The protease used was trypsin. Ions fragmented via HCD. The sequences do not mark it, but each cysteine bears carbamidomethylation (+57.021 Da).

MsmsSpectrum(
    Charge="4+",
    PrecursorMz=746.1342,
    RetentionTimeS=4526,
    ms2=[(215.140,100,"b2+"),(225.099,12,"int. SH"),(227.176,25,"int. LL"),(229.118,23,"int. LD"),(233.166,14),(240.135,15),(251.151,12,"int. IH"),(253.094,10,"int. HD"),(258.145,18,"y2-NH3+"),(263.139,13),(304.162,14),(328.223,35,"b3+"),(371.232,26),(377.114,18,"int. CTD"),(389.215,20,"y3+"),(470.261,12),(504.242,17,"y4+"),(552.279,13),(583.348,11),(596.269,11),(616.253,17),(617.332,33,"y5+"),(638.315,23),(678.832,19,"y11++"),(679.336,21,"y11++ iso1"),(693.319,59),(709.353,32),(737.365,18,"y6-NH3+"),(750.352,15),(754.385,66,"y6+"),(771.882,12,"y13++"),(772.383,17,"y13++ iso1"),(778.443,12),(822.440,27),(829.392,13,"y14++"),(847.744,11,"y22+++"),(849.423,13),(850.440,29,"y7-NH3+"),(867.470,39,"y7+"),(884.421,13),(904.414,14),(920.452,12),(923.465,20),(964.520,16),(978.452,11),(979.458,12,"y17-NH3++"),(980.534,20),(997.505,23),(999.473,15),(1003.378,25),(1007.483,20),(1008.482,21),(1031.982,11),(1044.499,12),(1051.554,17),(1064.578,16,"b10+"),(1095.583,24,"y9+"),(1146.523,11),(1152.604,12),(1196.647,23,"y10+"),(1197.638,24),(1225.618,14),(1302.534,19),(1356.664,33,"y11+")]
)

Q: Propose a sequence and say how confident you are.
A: TLLIVSHDQGFLDSVCTDIIHLDNQK
Probability correct: 0.99
Probably mixed in: KGEADEEEDLDALLASFQEK [z=3] - y5+ at 638.315 | y6+ at 709.353 | y7+ at 822.440 | b12+ at 1302.534